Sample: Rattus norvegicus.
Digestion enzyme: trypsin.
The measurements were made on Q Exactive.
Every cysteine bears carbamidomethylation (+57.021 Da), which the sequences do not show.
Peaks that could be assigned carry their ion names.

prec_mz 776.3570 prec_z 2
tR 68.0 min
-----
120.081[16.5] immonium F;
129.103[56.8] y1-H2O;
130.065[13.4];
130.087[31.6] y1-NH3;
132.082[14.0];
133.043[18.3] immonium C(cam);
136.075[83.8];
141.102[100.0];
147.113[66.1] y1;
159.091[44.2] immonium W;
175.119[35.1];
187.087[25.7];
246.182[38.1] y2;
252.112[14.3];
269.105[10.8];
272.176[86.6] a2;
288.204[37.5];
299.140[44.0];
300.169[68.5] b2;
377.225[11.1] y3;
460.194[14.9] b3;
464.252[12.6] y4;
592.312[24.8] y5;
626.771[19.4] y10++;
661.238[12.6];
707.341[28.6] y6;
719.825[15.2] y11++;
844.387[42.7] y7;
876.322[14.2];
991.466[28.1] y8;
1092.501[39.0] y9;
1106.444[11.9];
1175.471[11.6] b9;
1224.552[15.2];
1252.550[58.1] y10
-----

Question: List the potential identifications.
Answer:
* LWCTFHDQSMVK (confident, 99%)